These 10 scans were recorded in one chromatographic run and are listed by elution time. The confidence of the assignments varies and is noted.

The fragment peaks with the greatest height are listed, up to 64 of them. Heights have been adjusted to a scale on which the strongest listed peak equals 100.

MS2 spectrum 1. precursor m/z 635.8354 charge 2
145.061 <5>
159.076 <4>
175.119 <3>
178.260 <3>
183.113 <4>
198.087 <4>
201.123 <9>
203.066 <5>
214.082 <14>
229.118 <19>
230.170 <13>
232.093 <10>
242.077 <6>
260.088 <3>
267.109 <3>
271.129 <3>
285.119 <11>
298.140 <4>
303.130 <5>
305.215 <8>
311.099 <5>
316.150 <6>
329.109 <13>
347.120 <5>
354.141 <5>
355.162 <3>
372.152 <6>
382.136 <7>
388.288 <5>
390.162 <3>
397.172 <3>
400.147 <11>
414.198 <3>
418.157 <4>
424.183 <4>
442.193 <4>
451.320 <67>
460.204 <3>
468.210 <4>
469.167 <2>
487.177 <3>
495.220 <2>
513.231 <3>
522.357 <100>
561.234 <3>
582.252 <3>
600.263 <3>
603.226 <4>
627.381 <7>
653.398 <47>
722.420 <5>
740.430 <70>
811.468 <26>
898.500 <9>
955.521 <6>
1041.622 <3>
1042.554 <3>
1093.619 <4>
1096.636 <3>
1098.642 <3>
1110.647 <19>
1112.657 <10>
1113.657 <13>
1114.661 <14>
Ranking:
1) LDSGSASMAK[TMTpro] | 99%
Matched peaks: y2 = 522.357 | y4 = 740.430 | y1 = 451.320 | y3 = 653.398 | y5 = 811.468 | b2 = 229.118 | internal SGS-H2O = 214.082 | internal SGS = 232.093 | y6 = 898.500 | a2 = 201.123 | tag ion = 305.215 | y7 = 955.521 | internal DSG-H2O = 242.077 | b3 = 316.150 | internal DS = 203.066 | internal SG = 145.061 | internal DSGS = 347.120 | y4-H2O = 722.420 | internal SGSA = 303.130 | internal SA = 159.076 | b5-H2O = 442.193 | b3-H2O = 298.140 | y8 = 1042.554 | b4-H2O = 355.162 | b6-H2O = 513.231 | b7-H2O = 600.263 | internal DSG = 260.088 | b5 = 460.204

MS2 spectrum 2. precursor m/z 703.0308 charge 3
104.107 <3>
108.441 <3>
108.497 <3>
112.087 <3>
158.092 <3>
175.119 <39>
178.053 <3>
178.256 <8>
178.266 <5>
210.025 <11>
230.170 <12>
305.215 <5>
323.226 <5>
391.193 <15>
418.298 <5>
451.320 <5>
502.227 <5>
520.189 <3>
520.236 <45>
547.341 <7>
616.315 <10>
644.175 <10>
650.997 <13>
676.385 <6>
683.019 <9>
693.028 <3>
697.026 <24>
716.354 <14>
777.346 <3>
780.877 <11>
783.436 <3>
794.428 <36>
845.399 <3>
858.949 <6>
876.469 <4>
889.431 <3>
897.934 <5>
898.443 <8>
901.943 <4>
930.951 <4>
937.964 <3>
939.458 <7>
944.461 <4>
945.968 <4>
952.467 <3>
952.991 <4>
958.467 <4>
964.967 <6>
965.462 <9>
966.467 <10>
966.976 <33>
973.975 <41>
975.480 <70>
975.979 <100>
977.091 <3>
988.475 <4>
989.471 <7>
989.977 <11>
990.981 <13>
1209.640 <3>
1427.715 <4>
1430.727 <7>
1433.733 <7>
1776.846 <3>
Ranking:
1) [TMTpro]-LEEAEK[TMTpro]AADESER with a sodium ion in place of a proton (+21.982 Da) (unlocalised) | 90%
Matched peaks: y4 = 520.236 | y1 = 175.119 | b9²⁺ = 794.428 | precursor-H2O³⁺ = 697.026 | y3 = 391.193 | y10²⁺ = 716.354 | y11²⁺ = 780.877 | b5 = 898.443 | b2 = 547.341 | b10²⁺ = 858.949 | b3 = 676.385 | tag ion = 305.215 | b1 = 418.298 | y4-H2O = 502.227 | b12-NH3²⁺ = 958.467 | y12²⁺ = 845.399 | y1-NH3 = 158.092 | y8 = 1209.640 | immonium R-NH3 = 112.087

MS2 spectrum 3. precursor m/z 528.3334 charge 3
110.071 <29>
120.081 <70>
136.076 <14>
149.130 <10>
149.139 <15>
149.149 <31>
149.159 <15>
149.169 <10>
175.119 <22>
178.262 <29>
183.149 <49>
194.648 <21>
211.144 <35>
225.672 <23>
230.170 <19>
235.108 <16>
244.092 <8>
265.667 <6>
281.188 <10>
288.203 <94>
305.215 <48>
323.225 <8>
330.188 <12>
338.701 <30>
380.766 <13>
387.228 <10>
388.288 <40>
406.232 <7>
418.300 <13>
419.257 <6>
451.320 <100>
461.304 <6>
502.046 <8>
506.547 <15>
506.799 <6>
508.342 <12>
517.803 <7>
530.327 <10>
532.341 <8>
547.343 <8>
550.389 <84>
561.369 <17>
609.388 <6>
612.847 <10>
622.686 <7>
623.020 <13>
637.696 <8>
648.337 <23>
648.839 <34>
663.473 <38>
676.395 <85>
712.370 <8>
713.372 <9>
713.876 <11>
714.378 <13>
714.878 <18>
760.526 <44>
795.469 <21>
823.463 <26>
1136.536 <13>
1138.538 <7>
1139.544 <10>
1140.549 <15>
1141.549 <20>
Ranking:
1) K[TMTpro]QDFPLVK[TMTpro] | 80%
2) [TMTpro]-KQDFPLVK[TMTpro] | 5%
Same sequence; the site is what is uncertain.
Matched peaks (best match): y1 = 451.320 | b3 = 676.395 | y2 = 550.389 | immonium F = 120.081 | tag ion = 305.215 | y4 = 760.526 | y3 = 663.473 | b3²⁺ = 338.701 | b4 = 823.463 | a4 = 795.469 | b2 = 561.369 | y4²⁺ = 380.766 | b3-NH3²⁺ = 330.188 | b2²⁺ = 281.188

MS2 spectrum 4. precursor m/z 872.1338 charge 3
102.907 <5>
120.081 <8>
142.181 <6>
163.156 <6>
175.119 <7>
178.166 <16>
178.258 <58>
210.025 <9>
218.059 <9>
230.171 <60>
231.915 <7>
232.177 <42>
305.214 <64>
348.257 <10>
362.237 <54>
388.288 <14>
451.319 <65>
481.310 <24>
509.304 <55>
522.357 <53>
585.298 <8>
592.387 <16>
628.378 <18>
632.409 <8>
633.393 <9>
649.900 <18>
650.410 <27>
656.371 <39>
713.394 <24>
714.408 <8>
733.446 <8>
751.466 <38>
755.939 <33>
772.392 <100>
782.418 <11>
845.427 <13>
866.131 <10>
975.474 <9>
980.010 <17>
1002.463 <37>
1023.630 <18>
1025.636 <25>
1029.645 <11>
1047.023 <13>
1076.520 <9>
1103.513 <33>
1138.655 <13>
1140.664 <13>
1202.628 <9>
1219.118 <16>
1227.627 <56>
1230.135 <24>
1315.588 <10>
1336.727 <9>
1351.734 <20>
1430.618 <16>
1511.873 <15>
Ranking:
1) [TMTpro]-GFFGC[Carbamidomethyl]ETPDDK[TMTpro]TQAK[TMTpro] at M+1 | 99%
Matched peaks: y1 = 451.319 | tag ion = 305.214 | b2 = 509.304 | b1 = 362.237 | y2 = 522.357 | b3 = 656.371 | y4 = 751.466 | b6 = 1002.463 | b7 = 1103.513 | y8²⁺ = 755.939 | y3 = 650.410 | b4 = 713.394 | a2 = 481.310 | a3 = 628.378 | y6²⁺ = 649.900 | y5²⁺ = 592.387 | b10 = 1430.618 | b9 = 1315.588 | y3-NH3 = 633.393 | internal GC[Carbamidomethyl] = 218.059 | y4-H2O = 733.446 | immonium F = 120.081

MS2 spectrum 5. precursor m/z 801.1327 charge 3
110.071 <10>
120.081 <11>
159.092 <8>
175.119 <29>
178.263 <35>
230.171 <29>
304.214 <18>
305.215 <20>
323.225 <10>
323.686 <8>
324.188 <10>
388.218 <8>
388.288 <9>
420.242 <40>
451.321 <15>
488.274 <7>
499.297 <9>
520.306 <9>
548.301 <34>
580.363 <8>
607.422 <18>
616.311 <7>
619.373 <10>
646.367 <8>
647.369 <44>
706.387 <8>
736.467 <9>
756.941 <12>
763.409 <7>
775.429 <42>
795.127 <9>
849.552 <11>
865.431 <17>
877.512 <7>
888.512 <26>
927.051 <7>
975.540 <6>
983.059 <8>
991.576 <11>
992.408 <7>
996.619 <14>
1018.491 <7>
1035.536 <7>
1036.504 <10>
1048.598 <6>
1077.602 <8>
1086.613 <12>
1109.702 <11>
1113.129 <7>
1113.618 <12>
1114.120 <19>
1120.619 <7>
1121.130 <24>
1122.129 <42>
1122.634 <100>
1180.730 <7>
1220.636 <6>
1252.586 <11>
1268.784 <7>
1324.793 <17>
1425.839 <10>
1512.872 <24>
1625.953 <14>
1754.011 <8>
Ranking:
1) [TMTpro]-DQVQISTGSALFIEK[TMTpro]R at M+1 | 99%
Matched peaks: b3 = 647.369 | b4 = 775.429 | b1 = 420.242 | b2 = 548.301 | y1 = 175.119 | b5 = 888.512 | y11 = 1512.872 | tag ion = 305.215 | y2²⁺ = 304.214 | y2 = 607.422 | y9 = 1324.793 | y5 = 996.619 | y12 = 1625.953 | y11²⁺ = 756.941 | y6 = 1109.702 | immonium F = 120.081 | y4 = 849.552 | y10 = 1425.839 | a3 = 619.373 | y3 = 736.467 | precursor-NH3³⁺ = 795.127 | a2 = 520.306 | y13 = 1754.011 | y14²⁺ = 927.051 | y13²⁺ = 877.512 | y7 = 1180.730 | b6 = 975.540 | b9 = 1220.636

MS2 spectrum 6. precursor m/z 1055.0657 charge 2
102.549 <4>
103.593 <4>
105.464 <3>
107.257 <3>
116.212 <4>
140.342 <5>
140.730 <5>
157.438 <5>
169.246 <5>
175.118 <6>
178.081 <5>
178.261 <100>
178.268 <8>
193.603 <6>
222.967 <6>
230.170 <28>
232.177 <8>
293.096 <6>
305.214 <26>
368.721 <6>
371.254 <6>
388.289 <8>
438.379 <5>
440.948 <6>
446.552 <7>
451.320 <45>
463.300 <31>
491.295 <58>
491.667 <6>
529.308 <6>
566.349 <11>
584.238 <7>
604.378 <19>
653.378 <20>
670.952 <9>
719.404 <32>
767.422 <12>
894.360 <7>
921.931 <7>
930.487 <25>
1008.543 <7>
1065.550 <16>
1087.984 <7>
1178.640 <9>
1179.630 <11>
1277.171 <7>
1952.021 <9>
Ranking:
1) [TMTpro]-WIDTTSGIYNSDK[TMTpro] at M+1 | 99%
Matched peaks: b1 = 491.295 | y1 = 451.320 | b3 = 719.404 | a1 = 463.300 | tag ion = 305.214 | y5 = 930.487 | y3 = 653.378 | b2 = 604.378 | b7 = 1065.550 | y4 = 767.422 | y2 = 566.349 | b8 = 1178.640

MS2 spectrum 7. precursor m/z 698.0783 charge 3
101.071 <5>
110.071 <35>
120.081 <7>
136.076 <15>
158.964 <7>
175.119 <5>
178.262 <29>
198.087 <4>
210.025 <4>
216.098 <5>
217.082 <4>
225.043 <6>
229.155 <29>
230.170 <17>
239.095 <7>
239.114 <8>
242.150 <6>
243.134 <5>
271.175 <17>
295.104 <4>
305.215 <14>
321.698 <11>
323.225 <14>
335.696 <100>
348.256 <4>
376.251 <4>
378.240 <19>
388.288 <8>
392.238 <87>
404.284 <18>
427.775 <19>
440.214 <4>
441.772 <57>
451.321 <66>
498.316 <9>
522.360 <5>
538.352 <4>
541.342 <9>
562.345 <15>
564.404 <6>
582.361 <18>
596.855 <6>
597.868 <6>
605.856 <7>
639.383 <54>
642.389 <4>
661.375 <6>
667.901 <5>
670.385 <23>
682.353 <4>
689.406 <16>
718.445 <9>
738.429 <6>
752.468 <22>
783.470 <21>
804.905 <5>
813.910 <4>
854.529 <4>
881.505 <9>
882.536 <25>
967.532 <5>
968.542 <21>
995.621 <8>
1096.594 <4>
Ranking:
1) [TMTpro]-VHELVLQSELGMK[TMTpro] at M+1 | 99%
Matched peaks: b3²⁺ = 335.696 | b4²⁺ = 392.238 | y1 = 451.321 | b5²⁺ = 441.772 | y3 = 639.383 | immonium H = 110.071 | b5 = 882.536 | b3 = 670.385 | y4 = 752.468 | b4 = 783.470 | y6 = 968.542 | y2 = 582.361 | b1 = 404.284 | b2²⁺ = 271.175 | b7²⁺ = 562.345 | tag ion = 305.215 | y5 = 881.505 | b2 = 541.342 | b6²⁺ = 498.316 | b6 = 995.621 | b8²⁺ = 605.856 | b8-H2O²⁺ = 596.855 | b9-H2O²⁺ = 661.375 | internal LQ = 242.150 | immonium Q = 101.071 | internal EL = 243.134 | internal QS = 216.098 | internal SE = 217.082 | y7 = 1096.594 | internal QS-H2O = 198.087 | a3 = 642.389

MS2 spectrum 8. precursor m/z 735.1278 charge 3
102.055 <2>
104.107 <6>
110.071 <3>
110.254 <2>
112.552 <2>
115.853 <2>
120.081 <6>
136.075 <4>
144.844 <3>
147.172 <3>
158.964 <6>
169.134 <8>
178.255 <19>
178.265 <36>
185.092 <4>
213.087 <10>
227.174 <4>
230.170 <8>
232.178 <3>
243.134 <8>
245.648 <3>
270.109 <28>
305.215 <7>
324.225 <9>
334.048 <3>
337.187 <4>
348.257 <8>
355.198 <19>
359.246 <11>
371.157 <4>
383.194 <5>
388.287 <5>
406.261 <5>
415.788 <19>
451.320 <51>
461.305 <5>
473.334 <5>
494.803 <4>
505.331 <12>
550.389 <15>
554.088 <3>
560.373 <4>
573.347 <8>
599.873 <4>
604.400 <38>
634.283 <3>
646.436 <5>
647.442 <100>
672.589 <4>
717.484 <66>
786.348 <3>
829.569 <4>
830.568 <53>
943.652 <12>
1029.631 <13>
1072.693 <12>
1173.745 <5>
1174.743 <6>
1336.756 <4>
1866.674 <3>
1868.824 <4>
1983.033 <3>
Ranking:
1) [TMTpro]-TVVILIETPDGIPVK[TMTpro] at M+1 | 99%
Matched peaks: y3 = 647.442 | b4 = 717.484 | b5 = 830.568 | y1 = 451.320 | b3 = 604.400 | internal PDG = 270.109 | y2 = 550.389 | y7 = 1029.631 | b7 = 1072.693 | b6 = 943.652 | b2 = 505.331 | internal PD = 213.087 | y3²⁺ = 324.225 | internal IE = 243.134 | tag ion = 305.215 | b8+i = 1174.743 | internal PDGI = 383.194 | b8 = 1173.745 | b1 = 406.261 | internal PD-CO = 185.092 | internal IL = 227.174 | internal TPDG = 371.157 | immonium E = 102.055

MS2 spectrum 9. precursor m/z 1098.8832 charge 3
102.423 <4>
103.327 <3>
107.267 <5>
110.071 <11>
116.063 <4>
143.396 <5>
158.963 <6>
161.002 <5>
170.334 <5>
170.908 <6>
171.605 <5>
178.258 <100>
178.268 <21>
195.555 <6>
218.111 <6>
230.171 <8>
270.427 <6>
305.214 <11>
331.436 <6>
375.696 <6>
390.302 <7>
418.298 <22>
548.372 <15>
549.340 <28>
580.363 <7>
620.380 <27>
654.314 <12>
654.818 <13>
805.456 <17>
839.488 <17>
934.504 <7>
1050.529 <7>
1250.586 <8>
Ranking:
1) [TMTpro]-LMAGQEDSNGC[Carbamidomethyl]INYEAFVK[TMTpro]HIMAS at M+1 | 85%
2) something else | 15%
Matched peaks: b2 = 549.340 | b3 = 620.380 | b1 = 418.298 | b5 = 805.456 | tag ion = 305.214 | immonium H = 110.071 | b9 = 1250.586 | b6 = 934.504 | a1 = 390.302

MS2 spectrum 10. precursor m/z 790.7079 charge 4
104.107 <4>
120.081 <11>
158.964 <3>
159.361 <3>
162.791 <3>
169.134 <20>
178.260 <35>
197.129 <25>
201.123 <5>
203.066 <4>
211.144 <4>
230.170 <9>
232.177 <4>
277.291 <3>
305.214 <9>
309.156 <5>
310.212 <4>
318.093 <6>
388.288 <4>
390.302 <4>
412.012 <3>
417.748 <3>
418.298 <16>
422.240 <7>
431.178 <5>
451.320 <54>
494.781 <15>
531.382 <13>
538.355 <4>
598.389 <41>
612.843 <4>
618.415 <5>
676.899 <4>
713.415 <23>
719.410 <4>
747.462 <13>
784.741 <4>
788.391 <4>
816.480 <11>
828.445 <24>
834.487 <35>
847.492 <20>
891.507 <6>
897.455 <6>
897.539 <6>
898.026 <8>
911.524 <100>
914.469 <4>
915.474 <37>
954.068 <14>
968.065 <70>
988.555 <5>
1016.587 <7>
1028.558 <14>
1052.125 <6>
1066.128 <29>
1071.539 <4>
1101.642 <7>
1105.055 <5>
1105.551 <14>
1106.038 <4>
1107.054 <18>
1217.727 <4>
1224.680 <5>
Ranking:
1) [TMTpro]-ILSESPPPARLDIQLPVISDDFK[TMTpro] at M+1 | 99%
Matched peaks: b14²⁺ = 911.524 | b15²⁺ = 968.065 | y1 = 451.320 | y2 = 598.389 | y5 = 915.474 | b5 = 834.487 | b17²⁺ = 1066.128 | internal PV = 197.129 | y4 = 828.445 | y3 = 713.415 | b13²⁺ = 847.492 | internal PV-CO = 169.134 | b1 = 418.298 | y6 = 1028.558 | b4 = 747.462 | b2 = 531.382 | b5-H2O = 816.480 | immonium F = 120.081 | tag ion = 305.214 | b16²⁺ = 1016.587 | internal SDD = 318.093 | b3 = 618.415 | internal LS = 201.123 | y8 = 1224.680 | internal ISDD = 431.178 | y8²⁺ = 612.843 | internal LPV = 310.212 | b10²⁺ = 676.899 | internal SD = 203.066 | a1 = 390.302 | internal LP = 211.144

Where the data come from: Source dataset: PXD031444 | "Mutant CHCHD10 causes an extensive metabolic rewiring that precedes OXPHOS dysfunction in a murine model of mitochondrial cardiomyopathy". Organism: Mus musculus. Sample details: material: heart. The peptides result from digestion with trypsin. Which instrument and fragmentation? Orbitrap Fusion Lumos and HCD.